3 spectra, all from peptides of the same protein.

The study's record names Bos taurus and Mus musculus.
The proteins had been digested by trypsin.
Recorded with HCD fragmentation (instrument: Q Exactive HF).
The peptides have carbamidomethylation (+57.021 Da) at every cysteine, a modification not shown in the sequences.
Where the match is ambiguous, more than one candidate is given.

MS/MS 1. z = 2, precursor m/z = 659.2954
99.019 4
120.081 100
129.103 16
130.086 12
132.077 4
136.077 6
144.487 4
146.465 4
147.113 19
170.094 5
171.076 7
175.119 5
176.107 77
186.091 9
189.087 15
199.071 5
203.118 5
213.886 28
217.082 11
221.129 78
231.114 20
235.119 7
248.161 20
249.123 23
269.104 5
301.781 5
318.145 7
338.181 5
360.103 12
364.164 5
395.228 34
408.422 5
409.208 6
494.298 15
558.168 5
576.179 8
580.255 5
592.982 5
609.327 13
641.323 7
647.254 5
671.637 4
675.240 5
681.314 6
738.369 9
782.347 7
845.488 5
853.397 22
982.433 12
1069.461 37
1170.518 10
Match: FTSEDEDVFTK - 0.99
Matched peaks:
  120.081 Imm-F
  129.103 y1-H2O+
  130.086 y1-NH3+
  147.113 y1+
  171.076 int(TS-H2O)
  189.087 int(TS)
  199.071 int(SE-H2O)
  217.082 int(SE)
  221.129 a2+
  231.114 b2-H2O+
  248.161 y2+
  249.123 b2+
  318.145 b3-H2O+
  360.103 int(DED)
  395.228 y3+
  494.298 y4+
  609.327 y5+
  738.369 y6+
  853.397 y7+
  982.433 y8+
  1069.461 y9+
  1170.518 y10+

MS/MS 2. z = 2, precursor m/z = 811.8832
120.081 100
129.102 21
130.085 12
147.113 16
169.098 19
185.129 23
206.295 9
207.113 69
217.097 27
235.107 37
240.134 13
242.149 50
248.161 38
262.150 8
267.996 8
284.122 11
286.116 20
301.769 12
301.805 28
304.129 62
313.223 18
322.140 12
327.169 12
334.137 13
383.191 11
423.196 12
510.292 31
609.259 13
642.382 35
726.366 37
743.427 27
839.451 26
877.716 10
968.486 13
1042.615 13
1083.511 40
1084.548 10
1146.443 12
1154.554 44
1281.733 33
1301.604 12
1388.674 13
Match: FSSFADELTDYVTK - 0.99
Matched peaks:
  120.081 Imm-F
  129.102 y1-H2O+
  130.085 y1-NH3+
  147.113 y1+
  207.113 a2+
  217.097 b2-H2O+
  235.107 b2+
  248.161 y2+
  304.129 b3-H2O+
  322.140 b3+
  334.137 int(FAD)
  510.292 y4+
  726.366 y6+
  839.451 y7+
  968.486 y8+
  1083.511 y9+
  1154.554 y10+
  1388.674 y12+

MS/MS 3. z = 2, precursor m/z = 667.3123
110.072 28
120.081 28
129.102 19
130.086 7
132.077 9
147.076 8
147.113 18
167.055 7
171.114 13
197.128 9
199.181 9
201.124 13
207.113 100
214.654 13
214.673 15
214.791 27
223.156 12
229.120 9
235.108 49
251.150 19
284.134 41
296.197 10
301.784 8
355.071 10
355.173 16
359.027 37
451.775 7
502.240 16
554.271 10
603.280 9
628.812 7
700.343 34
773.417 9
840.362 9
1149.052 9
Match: SFLDGNPTFAHQ - 0.99
Matched peaks:
  110.072 Imm-H
  120.081 Imm-F
  147.076 y1+
  201.124 int(LD-CO)
  207.113 a2+
  229.120 int(LD)
  235.108 b2+
  284.134 y2+
  355.173 y3+
  502.240 y4+
  554.271 int(PTFAH)
  603.280 y5+
  700.343 y6+

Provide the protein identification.
Rod cGMP-specific 3',5'-cyclic phosphodiesterase subunit beta (Pde6b, P23440, Mus musculus).

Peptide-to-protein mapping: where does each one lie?
SFLDGNPTFAHQ (10-21), FSSFADELTDYVTK (160-173), FTSEDEDVFTK (201-211).

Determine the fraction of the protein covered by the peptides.
They account for 37 of the protein's 856 residues (4%).